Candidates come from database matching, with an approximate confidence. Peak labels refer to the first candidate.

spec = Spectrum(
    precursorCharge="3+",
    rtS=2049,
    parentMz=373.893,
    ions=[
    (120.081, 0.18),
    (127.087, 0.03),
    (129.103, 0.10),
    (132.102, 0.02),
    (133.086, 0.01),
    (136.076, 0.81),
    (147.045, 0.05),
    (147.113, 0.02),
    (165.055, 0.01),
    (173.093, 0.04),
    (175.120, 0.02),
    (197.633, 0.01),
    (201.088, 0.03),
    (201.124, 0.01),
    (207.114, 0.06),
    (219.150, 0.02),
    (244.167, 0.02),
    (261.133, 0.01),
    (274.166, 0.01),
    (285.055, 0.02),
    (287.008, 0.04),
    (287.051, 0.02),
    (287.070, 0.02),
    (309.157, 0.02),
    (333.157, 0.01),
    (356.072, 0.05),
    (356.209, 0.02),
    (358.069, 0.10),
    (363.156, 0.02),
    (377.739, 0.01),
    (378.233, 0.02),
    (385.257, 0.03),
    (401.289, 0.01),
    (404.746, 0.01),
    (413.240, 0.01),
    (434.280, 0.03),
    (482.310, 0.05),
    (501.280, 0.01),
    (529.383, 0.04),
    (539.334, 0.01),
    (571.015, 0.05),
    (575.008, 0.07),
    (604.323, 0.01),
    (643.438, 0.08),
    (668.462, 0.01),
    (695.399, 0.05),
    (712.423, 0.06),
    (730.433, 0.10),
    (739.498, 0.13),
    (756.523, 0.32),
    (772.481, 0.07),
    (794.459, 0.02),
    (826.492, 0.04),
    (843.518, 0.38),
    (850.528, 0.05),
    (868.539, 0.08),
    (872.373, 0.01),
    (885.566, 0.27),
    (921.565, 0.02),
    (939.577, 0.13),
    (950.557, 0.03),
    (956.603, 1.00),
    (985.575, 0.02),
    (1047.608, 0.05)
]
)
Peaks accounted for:
132.102 y1
136.076 imm(Y)
173.093 internal AE-CO
201.088 internal AE
207.114 a2
401.289 y3
434.280 y7-H2O 2+
529.383 y4
668.462 y5-NH3
739.498 y6-NH3
756.523 y6
868.539 y7-NH3
885.566 y7
939.577 y8-NH3
956.603 y8
Plausible peptides:
1. YAEARKRIL	confident, 99%
Mods: none
Elemental formula: C50H86N16O13
Monoisotopic mass: 1118.6560 Da
Explained intensity: 58%
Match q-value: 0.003
Source protein: SUZ RNA-binding domain-containing (SZRD1, Q7Z422)
Protein positions: 95-103
Species: Homo sapiens
Order not fixed by the main ion series: A4-R5, R7-I8

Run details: The sample was obtained from Homo sapiens. Recorded for this sample: material: lung tumor tissue; clinical group: non-small cell lung carcinoma; extract: MHC class I immunoprecipitation (W6/32), eluted peptides. Take into account that no protease digestion was applied to these peptides. MS used: orbitrap.